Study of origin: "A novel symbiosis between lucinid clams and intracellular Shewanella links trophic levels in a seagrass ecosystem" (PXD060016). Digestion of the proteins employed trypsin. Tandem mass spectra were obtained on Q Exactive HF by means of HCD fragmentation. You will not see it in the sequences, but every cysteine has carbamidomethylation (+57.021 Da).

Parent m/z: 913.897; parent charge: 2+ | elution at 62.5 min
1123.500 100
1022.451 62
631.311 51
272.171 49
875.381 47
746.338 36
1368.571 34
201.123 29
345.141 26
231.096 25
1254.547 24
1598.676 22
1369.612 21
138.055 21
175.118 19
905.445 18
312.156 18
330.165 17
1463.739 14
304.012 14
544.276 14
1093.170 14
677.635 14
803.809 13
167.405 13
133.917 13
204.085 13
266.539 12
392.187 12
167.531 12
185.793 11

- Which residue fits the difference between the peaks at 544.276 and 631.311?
  Gap: 87.035 | Match: serine (S) | Residue mass: 87.032

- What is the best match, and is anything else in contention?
  EVTENMTFEDSGSGAPR, probability 99%

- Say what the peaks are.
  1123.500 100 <y11>
1022.451 62 <y10>
631.311 51 <y7>
272.171 49 <y2>
875.381 47 <y9>
746.338 36 <y8>
1368.571 34 <y13>
201.123 29 <a2>
345.141 26 <internal TEN>
231.096 25 <internal TE>
1254.547 24 <y12>
1598.676 22 <y15>
1369.612 21 <?>
138.055 21 <?>
175.118 19 <y1>
905.445 18 <?>
312.156 18 <b3-H2O>
330.165 17 <b3>
1463.739 14 <?>
304.012 14 <?>
544.276 14 <y6>
1093.170 14 <?>
677.635 14 <?>
803.809 13 <?>
167.405 13 <?>
133.917 13 <?>
204.085 13 <?>
266.539 12 <?>
392.187 12 <?>
167.531 12 <?>
185.793 11 <?>

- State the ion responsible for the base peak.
  The peak at m/z 1123.500 is assigned to y11, which represents the last 11 residues (TFEDSGSGAPR), charge 1+.

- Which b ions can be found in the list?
  b3.